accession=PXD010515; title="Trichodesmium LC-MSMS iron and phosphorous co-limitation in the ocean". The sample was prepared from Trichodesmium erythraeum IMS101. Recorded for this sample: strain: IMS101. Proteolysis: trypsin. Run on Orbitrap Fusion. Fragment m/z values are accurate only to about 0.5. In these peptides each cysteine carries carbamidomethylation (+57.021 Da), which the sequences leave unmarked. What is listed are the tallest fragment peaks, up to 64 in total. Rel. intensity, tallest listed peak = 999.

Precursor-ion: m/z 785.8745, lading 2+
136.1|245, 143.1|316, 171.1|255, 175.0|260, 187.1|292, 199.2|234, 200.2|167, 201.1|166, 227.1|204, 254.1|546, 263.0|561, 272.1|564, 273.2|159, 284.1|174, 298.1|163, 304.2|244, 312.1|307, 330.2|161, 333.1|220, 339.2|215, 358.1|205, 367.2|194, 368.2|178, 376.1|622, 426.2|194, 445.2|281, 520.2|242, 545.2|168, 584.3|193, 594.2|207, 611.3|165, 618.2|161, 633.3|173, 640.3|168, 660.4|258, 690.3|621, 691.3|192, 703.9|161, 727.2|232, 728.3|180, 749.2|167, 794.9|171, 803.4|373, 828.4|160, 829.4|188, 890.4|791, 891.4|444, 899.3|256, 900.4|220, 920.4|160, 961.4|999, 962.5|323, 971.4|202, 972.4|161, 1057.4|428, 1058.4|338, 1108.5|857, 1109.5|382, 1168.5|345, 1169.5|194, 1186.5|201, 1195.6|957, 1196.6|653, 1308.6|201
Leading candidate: M[+15.9949]DLSFASLGISEER - 0.99
Modifications: oxidation on M1; Calculated mass: 1569.7345 Da; Precursor error: -0.0 ppm; Matched intensity: 49%; Protein: RNA helicase (Tery_3732, Q10Y86); Taxon: Trichodesmium erythraeum; Order taken from the database: M1-D2, S11-E12
Peak assignments:
  175.0 y1
  304.2 y2
  520.2 y4
  633.3 y5
  690.3 y6
  803.4 y7
  890.4 y8
  961.4 y9
  1108.5 y10
  1195.6 y11
  1308.6 y12
  263.0 b2
  376.1 b3
  358.1 b3-H2O
  445.2 b4-H2O
  920.4 b9-H2O
  691.3 y6 13C
  891.4 y8 13C
  962.5 y9 13C
  1109.5 y10 13C
  1196.6 y11 13C